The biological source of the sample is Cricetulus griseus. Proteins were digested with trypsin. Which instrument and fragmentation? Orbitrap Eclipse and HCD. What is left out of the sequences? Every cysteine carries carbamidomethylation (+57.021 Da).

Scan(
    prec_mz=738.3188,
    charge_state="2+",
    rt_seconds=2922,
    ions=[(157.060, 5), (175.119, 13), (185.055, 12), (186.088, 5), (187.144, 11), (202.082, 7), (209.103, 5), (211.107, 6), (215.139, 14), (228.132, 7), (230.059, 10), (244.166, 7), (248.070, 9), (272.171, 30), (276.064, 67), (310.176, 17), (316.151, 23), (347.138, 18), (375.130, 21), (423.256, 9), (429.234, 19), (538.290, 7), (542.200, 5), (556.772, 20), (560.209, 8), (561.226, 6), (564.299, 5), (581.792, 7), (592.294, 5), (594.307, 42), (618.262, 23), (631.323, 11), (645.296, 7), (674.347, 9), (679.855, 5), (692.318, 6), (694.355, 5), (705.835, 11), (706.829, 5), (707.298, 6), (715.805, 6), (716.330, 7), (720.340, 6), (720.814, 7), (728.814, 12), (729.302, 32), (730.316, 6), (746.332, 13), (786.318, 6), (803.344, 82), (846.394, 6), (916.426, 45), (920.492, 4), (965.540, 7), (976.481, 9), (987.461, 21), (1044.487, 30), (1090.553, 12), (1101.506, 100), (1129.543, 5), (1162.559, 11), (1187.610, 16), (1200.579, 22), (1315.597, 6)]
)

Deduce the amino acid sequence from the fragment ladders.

Precursor at m/z 738.3188 and 2+, hence neutral mass 1474.623 Da.

y series (read from the C-terminus; start 19.018, water plus a proton):
y1 175.119: +156.101 = R
y2 272.171: +97.052 = P
y? 618.262: +346.091 = perhaps C(+57.02) + W (order unknown)
y? 746.332: +128.070 = Q
y? 803.344: +57.012 = G
y? 916.426: +113.082 = L/I
y? 987.461: +71.035 = A
y? 1044.487: +57.026 = G
y? 1101.506: +57.019 = G
y? 1200.579: +99.073 = V
y? 1315.597: +115.018 = D
What remains between the final y ion and the whole peptide (MH+)? 160.03 = C(+57.02)

b ions: N-terminus first, starting mass one proton (1.007):
b2 276.064: +275.057 = perhaps C(+57.02) + D (order unknown)
b3 375.130: +99.066 = V
b? 560.209: +185.079 = perhaps A + N, or G + Q (order unknown)
b? 730.316: +170.107 = perhaps A + V, or G + L/I (order unknown)

Sequence with mass gaps: CDVGGALGQ[gap 346.091]PR. L = Leu or Ile.

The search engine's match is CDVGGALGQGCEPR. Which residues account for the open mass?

GC[Carbamidomethyl]E accounts for the 346.091 gap (calc. 346.095).
The peptide's calculated mass is 1474.629 Da.

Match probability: 0.99
Ion assignments:
ion	m/z
y11	1101.506
y7	803.344
b2	276.064
y8	916.426
p-18^2	729.302
y2	272.171
y10	1044.487
y5	618.262
y12	1200.579
y9	987.461
b3	375.130
a3	347.138
y1	175.119
y6	746.332
a2	248.070
b6	560.209
y13	1315.597
y7-17	786.318
b8	730.316
b6-18	542.200
int(GQ)	186.088